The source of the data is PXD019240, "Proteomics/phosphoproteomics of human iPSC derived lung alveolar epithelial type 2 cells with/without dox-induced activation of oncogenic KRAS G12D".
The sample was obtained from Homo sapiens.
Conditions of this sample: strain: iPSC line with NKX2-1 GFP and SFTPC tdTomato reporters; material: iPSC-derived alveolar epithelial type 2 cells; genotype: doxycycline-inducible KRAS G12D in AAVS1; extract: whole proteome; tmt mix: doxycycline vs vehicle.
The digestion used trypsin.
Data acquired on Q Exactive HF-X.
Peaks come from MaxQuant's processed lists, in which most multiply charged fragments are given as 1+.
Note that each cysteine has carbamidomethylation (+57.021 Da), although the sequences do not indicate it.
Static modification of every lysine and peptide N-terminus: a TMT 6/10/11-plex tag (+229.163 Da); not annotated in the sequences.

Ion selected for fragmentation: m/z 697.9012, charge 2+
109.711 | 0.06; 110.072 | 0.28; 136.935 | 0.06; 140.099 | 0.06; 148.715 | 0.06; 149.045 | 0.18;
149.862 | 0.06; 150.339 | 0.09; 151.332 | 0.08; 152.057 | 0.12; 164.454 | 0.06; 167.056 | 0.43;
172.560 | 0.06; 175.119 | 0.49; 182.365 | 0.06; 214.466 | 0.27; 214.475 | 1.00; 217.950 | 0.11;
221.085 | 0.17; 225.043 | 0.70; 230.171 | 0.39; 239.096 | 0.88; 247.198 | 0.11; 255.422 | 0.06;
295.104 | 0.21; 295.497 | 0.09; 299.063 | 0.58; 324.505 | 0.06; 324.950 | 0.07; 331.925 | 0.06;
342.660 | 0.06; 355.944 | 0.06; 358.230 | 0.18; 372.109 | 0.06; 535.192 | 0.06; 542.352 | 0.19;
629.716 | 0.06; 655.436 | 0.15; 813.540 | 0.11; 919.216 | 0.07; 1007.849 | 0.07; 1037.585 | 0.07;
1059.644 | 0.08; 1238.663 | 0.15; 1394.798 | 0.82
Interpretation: QIALHAELDR
Confidence in the match: 0.90
Precursor error: -0.1 ppm; Explained intensity: 28%; Cleavages seen: 4 of 9; From protein: DCC-interacting protein 13-alpha (APPL1, Q9UKG1); Residues: 624-633; Species: Homo sapiens; Observed mass: 1393.788 Da
Labelled peaks: 175.119 y(1), 1037.585 y(9), 358.230 b(1), 542.352 b(3), 655.436 b(4), 1394.798 precursor, 110.072 H immonium, 230.171 cleaved tag